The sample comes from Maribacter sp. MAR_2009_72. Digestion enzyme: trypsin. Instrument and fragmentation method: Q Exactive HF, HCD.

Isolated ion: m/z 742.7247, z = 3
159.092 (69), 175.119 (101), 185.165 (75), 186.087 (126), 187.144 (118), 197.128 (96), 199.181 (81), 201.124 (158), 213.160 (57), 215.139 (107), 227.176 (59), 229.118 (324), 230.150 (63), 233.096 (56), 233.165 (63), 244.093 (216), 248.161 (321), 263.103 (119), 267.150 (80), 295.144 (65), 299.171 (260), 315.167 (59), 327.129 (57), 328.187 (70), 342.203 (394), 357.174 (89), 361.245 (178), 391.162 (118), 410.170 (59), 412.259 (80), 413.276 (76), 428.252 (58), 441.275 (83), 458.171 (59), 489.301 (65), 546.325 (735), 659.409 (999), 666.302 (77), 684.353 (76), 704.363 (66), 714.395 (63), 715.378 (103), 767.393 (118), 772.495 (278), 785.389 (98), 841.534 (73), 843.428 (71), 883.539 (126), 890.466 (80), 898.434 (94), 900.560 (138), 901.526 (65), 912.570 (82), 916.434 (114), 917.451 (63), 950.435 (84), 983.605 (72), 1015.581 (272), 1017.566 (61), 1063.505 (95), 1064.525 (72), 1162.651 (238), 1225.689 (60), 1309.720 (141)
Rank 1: IDIVGGETMFFDQIIGQITK at M+1
Match probability: 90%
Modified residues: none; Elemental formula: C101H161N23O31S; Bond coverage: 14 of 19; Neutral mass: 2225.152 Da (M+1 peak); Order not shown by the fragments: I1-D2, G5-E7, T8-M9, T19-K20
Marked peaks: 185.17 internal-IV-CO, 186.09 internal-GQ, 187.14 internal-IT-CO, 197.13 internal-IT-H2O, 199.18 internal-II-CO, 201.12 a2, 213.16 internal-IV, 215.14 internal-IT, 227.18 internal-II, 229.12 b2, 230.15 y2-H2O, 233.10 internal-TM, 244.09 internal-DQ, 248.16 y2, 263.10 internal-FD, 267.15 internal-FF-CO, 295.14 internal-FF, 299.17 internal-IGQ, 328.19 internal-DIV, 342.20 b3, 361.25 y3, 391.16 internal-FDQ, 410.17 internal-FFD, 412.26 internal-QIIG, 413.28 a4, 441.28 b4, 489.30 y4, 546.33 y5, 659.41 y6, 684.35 b7, 767.39 b8-H2O, 772.50 y7, 883.54 y8-NH3, 898.43 b9-H2O, 900.56 y8, 916.43 b9, 1015.58 y9, 1063.51 b10, 1162.65 y10, 1309.72 y11